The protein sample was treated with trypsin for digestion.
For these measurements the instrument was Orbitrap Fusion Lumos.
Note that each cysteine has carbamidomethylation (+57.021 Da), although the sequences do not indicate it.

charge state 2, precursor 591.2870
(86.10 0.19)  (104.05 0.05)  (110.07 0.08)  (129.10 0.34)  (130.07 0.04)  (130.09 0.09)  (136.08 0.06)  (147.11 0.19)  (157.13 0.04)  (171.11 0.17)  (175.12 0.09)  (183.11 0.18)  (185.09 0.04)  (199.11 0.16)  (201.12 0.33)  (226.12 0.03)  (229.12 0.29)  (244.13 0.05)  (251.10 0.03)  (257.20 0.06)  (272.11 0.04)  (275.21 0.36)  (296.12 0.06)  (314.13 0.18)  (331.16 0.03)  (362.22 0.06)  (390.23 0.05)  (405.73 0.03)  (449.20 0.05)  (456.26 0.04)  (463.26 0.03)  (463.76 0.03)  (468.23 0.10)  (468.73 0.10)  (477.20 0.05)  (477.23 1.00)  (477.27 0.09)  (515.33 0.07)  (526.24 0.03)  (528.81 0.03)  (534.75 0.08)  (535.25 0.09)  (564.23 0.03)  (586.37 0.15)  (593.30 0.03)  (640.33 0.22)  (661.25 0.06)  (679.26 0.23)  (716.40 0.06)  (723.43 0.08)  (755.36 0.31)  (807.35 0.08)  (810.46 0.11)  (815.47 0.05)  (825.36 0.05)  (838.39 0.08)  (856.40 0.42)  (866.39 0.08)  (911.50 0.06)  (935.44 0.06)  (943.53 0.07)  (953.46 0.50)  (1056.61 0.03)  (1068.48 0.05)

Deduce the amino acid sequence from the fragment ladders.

The uncharged mass of the precursor at m/z 591.2870 (2+) is 1180.559 Da.

y-ion ladder, read starting at the C-terminus, from H2O plus a proton (19.018):
y1 147.11: +128.09 = K
y2 275.21: +128.10 = K
y3 390.23: +115.02 = D
y4 477.27: +87.04 = S
y5 640.33: +163.06 = Y
y6 755.36: +115.03 = D
y7 856.40: +101.04 = T
y8 953.46: +97.06 = P
y9 1068.48: +115.02 = D
Taking the last y ion from MH+ leaves 113.09 = L/I

matched_peptide = LDPTDYSDKK; calculated_mass = 1180.561 Da. Caveat: nothing in these steps tells L from I.

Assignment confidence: 99%
Assignments:
ion	m/z
Imm-L/I	86.10
y1-H2O	129.10
y1-NH3	130.09
Imm-Y	136.08
y1	147.11
internal PT-CO	171.11
internal PT	199.11
a2	201.12
b2	229.12
internal DK	244.13
internal YS	251.10
y2-H2O	257.20
y2	275.21
internal DPT-H2O	296.12
internal DPT	314.13
internal SDK	331.16
y3	390.23
y8-H2O(2+)	468.23
y8-H2O(2+) isotope	468.73
internal PTDY	477.20
y8(2+)	477.23
y4	477.27
y9(2+)	534.75
y9(2+) isotope	535.25
internal PTDYS	564.23
y5	640.33
internal PTDYSD	679.26
y6	755.36
y7-H2O	838.39
y7	856.40
y8-H2O	935.44
y8	953.46
y9	1068.48